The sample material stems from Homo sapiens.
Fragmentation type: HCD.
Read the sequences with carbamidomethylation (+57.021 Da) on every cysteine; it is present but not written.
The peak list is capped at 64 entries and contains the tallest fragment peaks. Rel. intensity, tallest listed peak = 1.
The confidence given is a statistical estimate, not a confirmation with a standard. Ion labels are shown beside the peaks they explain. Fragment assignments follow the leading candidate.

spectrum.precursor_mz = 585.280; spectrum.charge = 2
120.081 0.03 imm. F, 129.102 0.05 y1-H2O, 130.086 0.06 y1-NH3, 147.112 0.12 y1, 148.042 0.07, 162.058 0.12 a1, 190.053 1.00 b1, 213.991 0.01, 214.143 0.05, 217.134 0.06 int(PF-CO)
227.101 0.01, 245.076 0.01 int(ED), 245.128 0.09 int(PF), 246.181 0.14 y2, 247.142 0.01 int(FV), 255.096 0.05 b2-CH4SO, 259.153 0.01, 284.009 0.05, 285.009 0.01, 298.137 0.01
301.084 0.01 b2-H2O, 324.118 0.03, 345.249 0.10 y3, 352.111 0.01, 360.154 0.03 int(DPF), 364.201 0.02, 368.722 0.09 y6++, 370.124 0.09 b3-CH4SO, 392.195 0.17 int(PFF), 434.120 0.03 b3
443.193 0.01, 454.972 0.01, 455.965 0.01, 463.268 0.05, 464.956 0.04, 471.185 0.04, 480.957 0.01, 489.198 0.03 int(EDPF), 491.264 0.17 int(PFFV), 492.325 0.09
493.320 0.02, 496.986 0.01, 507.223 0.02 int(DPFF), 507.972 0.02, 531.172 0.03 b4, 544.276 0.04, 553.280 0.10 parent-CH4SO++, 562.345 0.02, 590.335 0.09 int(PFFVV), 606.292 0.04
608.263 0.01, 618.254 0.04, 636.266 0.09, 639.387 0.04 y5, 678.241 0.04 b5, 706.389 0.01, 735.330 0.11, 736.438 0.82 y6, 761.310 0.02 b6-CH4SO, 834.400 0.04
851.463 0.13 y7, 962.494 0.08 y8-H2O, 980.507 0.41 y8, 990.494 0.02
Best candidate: [+42.0106]-M[+15.9949]EDPFFVVK [99%]
Modifications: acetylation on the N-terminus and oxidation on M1
Formula: C55H80N10O16S
Share of listed intensity explained: 80%
Protein: Syntaxin-6 (STX6, O43752)
Residues: 3-11
Protein's organism: Homo sapiens
Measured neutral mass: 1168.545 Da
Order taken from the database: none